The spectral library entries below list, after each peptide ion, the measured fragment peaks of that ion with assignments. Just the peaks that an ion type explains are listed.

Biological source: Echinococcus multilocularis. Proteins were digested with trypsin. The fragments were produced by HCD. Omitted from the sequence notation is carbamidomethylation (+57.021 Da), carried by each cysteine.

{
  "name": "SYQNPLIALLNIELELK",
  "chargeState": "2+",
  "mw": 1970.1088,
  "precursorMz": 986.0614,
  "mzs": [136.076,147.113,183.149,211.144,212.103,215.114,215.139,223.107,228.134,243.108,243.134,251.102,260.197,292.129,324.228,325.187,341.218,357.177,371.229,379.161,389.240,395.268,412.256,470.261,476.175,493.204,502.323,573.230,590.256,621.437,631.368,686.312,703.340,744.448,858.492,971.576,1084.658,1155.698,1268.782,1478.918],
  "intensities": [197,234,283,362,122,153,103,979,121,550,165,393,201,157,208,246,113,104,151,321,102,204,110,97,221,258,291,262,89,97,264,199,114,130,337,394,375,1000,400,470],
  "annotation": ["immonium Y","y(1)","int(PL-CO)","int(PL)","int(NP)","int(QN-CO)","int(IE-CO)","a(2)","int(LN)","int(QN)","int(IE)","b(2)","y(2)","int(YQ)","int(PLI)","int(NPL)","int(LLN)","int(NIE)","y(3)-H2O","b(3)","y(3)","int(PLIA)","int(ALLN)","int(LNIE)","b(4)-NH3","b(4)","y(4)","b(5)-NH3","b(5)","int(PLIALL)","y(5)","b(6)-NH3","b(6)","y(6)","y(7)","y(8)","y(9)","y(10)","y(11)","y(13)"]
}
Posterior probability: 99%